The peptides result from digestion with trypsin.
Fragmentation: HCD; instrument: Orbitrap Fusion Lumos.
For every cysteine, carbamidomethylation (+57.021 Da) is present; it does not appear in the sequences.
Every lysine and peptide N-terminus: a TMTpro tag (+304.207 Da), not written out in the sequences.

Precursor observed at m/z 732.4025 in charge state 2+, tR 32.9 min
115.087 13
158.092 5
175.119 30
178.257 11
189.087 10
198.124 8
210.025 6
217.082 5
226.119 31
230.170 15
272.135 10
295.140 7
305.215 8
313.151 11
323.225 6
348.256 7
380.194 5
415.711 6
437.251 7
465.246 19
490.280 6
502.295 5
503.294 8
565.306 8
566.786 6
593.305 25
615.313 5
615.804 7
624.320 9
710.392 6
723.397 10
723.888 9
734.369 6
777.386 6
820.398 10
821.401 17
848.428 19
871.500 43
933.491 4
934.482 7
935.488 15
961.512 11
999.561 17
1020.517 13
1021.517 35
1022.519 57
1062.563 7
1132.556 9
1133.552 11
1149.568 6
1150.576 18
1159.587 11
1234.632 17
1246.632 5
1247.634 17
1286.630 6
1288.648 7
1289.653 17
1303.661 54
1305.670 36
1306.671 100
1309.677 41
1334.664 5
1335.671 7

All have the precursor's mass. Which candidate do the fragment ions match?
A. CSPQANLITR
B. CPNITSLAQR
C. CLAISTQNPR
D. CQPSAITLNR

Candidate D, CQPSAITLNR. b and y ions matched in the spectrum: 5 for A, 3 for B, 4 for C and 10 for D.

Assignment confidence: very strong, 99%
Assigned peaks: 175.119 = y1; 503.294 = y4; 871.500 = y8; 999.561 = y9; 465.246 = b1; 593.305 = b2; 777.386 = b4; 848.428 = b5; 961.512 = b6; 1062.563 = b7; 158.092 = y1-NH3; 272.135 = y2-NH3; 437.251 = a1; 565.306 = a2; 723.397 = precursor-H2O²⁺; 723.888 = precursor-NH3²⁺; 295.140 = internal QPS-H2O; 313.151 = internal QPS; 305.215 = whole tag